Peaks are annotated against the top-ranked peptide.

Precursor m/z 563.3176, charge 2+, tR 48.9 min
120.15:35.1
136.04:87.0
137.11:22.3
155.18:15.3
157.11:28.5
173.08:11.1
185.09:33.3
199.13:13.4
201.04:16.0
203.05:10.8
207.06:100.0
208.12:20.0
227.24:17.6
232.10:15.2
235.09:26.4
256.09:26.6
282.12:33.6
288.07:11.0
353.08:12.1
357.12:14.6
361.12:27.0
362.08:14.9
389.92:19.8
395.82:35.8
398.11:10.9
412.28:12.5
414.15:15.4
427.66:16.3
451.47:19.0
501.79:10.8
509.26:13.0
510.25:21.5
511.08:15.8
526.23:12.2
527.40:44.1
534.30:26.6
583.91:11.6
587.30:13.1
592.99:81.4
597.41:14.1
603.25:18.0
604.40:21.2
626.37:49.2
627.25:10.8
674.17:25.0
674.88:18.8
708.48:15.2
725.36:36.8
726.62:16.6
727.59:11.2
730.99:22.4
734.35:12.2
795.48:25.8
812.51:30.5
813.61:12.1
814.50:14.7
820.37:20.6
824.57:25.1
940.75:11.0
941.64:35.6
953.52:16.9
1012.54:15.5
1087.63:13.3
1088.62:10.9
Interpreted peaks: 414.15 = y3, 527.40 = y4, 626.37 = y5, 812.51 = y6, 941.64 = y7, 1012.54 = y8, 157.11 = a2, 185.09 = y1 or b2, 795.48 = b7-H2O or y6-NH3, 627.25 = y5 isotope
Interpretation: LAEWVLTQR(+10) 0.99
Mass error: -1.0 ppm; Intensity explained: 20%; Source protein: Pogo transposable element with ZNF domain (POGZ, Q7Z3K3); Location: 1031-1039; Taxon: Homo sapiens; Neutral mass: 1124.621 Da; Order taken from the database: T7-R9

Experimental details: Sample from Homo sapiens. Recorded for this sample: strain: HEK293 Flp-In T-REx; material: whole cell lysate; medium: SILAC DMEM high glucose with 10% dialyzed FBS; time: 72 h after siRNA transfection; silac mix: TRABD siRNA versus non-targeting siRNA. Enzyme used for proteolysis: trypsin. Spectra were recorded on Orbitrap Ascend using HCD fragmentation. The fragment scans are low resolution (about ±0.5 m/z).